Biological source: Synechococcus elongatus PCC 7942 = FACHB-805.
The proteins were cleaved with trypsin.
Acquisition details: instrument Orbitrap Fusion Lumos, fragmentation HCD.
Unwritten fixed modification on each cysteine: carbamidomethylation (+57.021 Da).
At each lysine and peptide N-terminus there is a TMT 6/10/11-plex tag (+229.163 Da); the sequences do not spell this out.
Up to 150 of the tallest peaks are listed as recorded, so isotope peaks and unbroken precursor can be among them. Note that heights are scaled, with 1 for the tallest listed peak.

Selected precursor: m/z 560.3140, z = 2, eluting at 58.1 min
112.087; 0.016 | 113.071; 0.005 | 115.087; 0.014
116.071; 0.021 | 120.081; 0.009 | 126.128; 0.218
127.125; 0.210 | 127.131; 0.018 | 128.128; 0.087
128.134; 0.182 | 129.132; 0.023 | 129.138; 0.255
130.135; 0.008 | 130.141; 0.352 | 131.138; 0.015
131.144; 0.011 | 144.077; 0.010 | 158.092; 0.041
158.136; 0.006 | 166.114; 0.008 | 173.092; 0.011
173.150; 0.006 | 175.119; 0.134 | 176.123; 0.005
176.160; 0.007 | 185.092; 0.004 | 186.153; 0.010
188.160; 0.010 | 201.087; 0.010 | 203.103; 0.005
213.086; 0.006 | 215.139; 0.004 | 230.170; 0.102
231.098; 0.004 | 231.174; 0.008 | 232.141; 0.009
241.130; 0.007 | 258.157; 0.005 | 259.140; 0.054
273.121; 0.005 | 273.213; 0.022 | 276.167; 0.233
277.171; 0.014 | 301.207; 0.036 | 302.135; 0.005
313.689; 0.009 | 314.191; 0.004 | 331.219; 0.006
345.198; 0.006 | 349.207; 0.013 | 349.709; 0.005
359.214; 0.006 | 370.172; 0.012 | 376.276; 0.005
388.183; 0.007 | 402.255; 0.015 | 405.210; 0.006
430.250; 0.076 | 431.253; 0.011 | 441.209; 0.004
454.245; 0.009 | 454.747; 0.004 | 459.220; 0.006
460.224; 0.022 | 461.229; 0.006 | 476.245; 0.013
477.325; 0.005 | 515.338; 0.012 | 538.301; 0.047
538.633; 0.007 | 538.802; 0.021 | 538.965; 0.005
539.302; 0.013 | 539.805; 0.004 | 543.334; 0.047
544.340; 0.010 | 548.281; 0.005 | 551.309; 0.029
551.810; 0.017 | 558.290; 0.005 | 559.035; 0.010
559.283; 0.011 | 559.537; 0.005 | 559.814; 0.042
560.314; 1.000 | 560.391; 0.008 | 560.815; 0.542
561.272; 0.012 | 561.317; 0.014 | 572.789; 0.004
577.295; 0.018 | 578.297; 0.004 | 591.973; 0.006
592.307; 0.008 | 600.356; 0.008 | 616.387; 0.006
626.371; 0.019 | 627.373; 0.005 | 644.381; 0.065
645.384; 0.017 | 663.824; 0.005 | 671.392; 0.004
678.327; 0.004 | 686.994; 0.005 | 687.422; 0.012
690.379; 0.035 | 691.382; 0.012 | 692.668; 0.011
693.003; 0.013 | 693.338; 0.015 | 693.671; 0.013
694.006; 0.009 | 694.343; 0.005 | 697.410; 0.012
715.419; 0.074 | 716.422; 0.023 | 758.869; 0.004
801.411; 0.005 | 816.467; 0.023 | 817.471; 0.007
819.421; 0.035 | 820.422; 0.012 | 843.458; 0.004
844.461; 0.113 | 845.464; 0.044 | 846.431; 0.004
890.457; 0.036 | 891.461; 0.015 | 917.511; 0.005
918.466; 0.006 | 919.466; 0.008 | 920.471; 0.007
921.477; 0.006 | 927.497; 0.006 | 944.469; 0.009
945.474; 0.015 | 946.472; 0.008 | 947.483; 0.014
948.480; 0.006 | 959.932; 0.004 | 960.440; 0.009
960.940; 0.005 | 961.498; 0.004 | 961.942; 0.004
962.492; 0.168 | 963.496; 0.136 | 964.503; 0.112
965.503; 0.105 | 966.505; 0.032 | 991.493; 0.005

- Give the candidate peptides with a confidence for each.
  - AELTAETR, 99%

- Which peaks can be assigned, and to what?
  175.119 = y_1; 276.167 = y_2; 405.210 = y_3; 476.245 = y_4; 577.295 = y_5; 690.379 = y_6; 819.421 = y_7; 301.207 = b_1; 430.250 = b_2; 543.334 = b_3; 644.381 = b_4; 715.419 = b_5; 844.461 = b_6; 158.092 = y_1-17; 258.157 = y_2-18; 259.140 = y_2-17; 388.183 = y_3-17; 459.220 = y_4-17; 801.411 = y_7-18; 626.371 = b_4-18; 697.410 = b_5-18; 927.497 = b_7-18; 273.213 = a_1; 402.255 = a_2; 515.338 = a_3; 616.387 = a_4; 687.422 = a_5; 816.467 = a_6; 551.309 = parent-18^2; 560.314 = parent^2; 173.092 = internal-TA; 201.087 = internal-AE; 203.103 = internal-ET-28; 213.086 = internal-ET-18; 215.139 = internal-LT; 231.098 = internal-ET; 302.135 = internal-TAE; 112.087 = R-17 immonium; 230.170 = tag ion; 126.128 = reporter ion; 127.125 = reporter ion; 127.131 = reporter ion; 128.128 = reporter ion; 128.134 = reporter ion; 129.132 = reporter ion; 129.138 = reporter ion; 130.135 = reporter ion; 130.141 = reporter ion; 131.138 = reporter ion; 131.144 = reporter ion; 176.123 = y_1+i; 231.174 = tag ion+i; 277.171 = y_2+i; 431.253 = b_2+i; 544.340 = b_3+i; 551.810 = parent-18^2+i; 560.815 = parent^2+i; 561.317 = parent^2+2i; 578.297 = y_5+i; 627.373 = b_4-18+i; 645.384 = b_4+i; 691.382 = y_6+i; 716.422 = b_5+i; 817.471 = a_6+i; 820.422 = y_7+i; 845.464 = b_6+i

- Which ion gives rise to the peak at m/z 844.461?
  The peak at m/z 844.461 belongs to b_6, i.e. the first 6 residues (AELTAE), charge 1+.